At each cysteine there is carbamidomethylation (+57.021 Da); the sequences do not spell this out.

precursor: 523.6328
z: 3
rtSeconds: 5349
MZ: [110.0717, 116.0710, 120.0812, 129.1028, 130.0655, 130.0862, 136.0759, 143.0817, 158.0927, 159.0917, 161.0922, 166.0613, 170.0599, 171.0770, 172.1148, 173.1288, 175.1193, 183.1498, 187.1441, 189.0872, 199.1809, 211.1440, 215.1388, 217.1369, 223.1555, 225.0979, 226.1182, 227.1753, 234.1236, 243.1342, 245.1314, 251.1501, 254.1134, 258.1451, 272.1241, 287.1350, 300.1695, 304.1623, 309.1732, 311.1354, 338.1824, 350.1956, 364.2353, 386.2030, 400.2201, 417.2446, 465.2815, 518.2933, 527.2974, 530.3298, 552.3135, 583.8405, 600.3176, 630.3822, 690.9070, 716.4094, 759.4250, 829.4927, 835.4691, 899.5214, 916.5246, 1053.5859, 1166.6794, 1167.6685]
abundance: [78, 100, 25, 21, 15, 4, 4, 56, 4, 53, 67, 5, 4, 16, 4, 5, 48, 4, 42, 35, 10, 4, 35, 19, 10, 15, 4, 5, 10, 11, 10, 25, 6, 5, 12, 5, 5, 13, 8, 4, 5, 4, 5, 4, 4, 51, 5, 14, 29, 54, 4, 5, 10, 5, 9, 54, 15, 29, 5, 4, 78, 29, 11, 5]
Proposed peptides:
#1 STTLLHSLWLLER [confident]
Elemental formula: C72H117N19O20 | Calculated monoisotopic mass: 1567.8722 Da | Precursor error: +2.8 ppm | Explained intensity: 71% | Bond coverage: 10 of 12 | Organism: Myxococcus xanthus | Stretches of unproven order: S1-T2, T3-L4
Peak assignments: y7 916.52; imm(H) 110.07; a2 161.09; y5 716.41; y4 530.33; imm(W) 159.09; y3 417.24; y1 175.12; internal-TL-CO 187.14; internal-TL 215.14; b2 189.09; y8^2 527.30; y6 829.49; y8 1053.59; internal-LH 251.15; b2-H2O 171.08; internal-HS 225.10; y8-H2O^2 518.29; y2 304.16; b3-H2O 272.12; internal-LE 243.13; y9 1166.68; internal-LH-CO 223.16; internal-LL-CO 199.18; y11^2 690.91; internal-LL 227.18; y9^2 583.84; y2-NH3 287.14; internal-TLLH 465.28; internal-LLH 364.24; b8-H2O 835.47; internal-LHS 338.18; internal-LW 300.17; y1-NH3 158.09; y5-NH3^2 350.20; y3-NH3 400.22

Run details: The sample was obtained from Myxococcus xanthus DK 1622. Conditions of this sample: strain: DK1622 derivative. Proteolysis: trypsin. The peptides were measured on Q Exactive.